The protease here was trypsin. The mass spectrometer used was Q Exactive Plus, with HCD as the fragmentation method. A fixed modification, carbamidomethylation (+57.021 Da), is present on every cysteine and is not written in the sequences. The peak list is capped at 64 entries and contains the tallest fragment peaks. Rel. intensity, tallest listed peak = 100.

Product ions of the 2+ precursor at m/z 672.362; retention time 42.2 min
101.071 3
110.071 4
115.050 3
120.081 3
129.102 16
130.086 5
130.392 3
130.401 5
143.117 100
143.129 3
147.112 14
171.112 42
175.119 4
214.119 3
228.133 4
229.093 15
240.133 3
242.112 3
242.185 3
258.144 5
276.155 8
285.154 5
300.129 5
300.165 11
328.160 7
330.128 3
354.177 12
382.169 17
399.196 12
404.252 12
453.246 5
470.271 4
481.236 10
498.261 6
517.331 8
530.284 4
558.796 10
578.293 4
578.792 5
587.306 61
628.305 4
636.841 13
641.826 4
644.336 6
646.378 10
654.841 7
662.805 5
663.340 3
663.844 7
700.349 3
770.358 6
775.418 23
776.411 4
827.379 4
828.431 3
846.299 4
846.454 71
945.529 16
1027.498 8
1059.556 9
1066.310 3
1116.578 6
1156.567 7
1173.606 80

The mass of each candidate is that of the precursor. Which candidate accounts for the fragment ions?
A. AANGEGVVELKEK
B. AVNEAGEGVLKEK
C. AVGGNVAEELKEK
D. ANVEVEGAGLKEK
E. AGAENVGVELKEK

The answer is C. Matched b and y ions stand at 7 for A, 12 for B, 21 for C, 10 for D and 7 for E.

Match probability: 99%
Peak identities: 115.050 [internal GG], 129.102 [y1-H2O], 130.086 [y1-NH3], 143.117 [a2], 147.112 [y1], 171.112 [b2], 214.119 [internal NV], 228.133 [b3], 229.093 [internal GGN], 242.185 [internal LK], 258.144 [y2-H2O], 276.155 [y2], 285.154 [b4], 328.160 [internal VGGN], 330.128 [internal AEE], 382.169 [b5-NH3], 399.196 [b5], 404.252 [y3], 470.271 [a6], 481.236 [b6-NH3], 498.261 [b6], 517.331 [y4], 530.284 [y9(2+)], 558.796 [y10(2+)], 578.293 [y11-H2O(2+)], 578.792 [y11-NH3(2+)], 587.306 [y11(2+)], 636.841 [y12(2+)], 646.378 [y5], 663.844 [parent-NH3(2+)], 775.418 [y6], 827.379 [b9], 846.454 [y7], 945.529 [y8], 1059.556 [y9], 1116.578 [y10], 1156.567 [y11-NH3], 1173.606 [y11]